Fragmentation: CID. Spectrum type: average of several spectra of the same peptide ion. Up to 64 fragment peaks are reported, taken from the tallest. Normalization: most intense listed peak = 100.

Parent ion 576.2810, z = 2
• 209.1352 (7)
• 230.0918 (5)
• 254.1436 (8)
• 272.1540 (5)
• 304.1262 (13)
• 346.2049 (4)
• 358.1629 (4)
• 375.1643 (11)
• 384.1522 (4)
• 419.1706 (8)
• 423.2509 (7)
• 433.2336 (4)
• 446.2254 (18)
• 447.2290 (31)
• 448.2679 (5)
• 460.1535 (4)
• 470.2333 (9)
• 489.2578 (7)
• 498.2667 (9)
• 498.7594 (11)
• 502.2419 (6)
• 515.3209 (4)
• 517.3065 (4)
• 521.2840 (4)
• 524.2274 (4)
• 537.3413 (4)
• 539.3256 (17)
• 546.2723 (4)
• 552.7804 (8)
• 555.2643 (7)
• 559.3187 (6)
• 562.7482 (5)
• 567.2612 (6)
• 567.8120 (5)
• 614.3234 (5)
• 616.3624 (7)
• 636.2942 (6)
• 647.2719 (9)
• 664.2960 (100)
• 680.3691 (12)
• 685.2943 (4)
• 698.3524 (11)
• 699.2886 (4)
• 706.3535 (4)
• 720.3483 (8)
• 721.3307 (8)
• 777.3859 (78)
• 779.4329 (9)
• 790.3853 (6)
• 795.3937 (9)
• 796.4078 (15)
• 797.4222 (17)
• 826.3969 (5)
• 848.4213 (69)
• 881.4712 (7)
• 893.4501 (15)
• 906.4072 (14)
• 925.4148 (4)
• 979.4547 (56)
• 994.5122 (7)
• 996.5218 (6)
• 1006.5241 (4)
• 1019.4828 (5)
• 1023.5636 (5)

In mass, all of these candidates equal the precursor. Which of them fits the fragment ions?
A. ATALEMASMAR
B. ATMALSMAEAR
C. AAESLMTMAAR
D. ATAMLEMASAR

B: ATMALSMAEAR. Count the b and y ions that match: 2 for A, 7 for B, 1 for C and 5 for D.

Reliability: secure, 99%
Fragment annotation: 254.14 (ALS-H2O internal) | 272.15 (ALS internal) | 304.13 (b(3)) | 358.16 (y(3)-NH3) | 375.16 (b(4)) | 446.23 (y(4)) | 470.23 (b(5)-H2O) | 567.26 (precursor-H2O++) | 647.27 (y(6)-NH3) | 664.30 (y(6)) | 777.39 (y(7)) | 848.42 (y(8)) | 906.41 (b(9)) | 979.45 (y(9))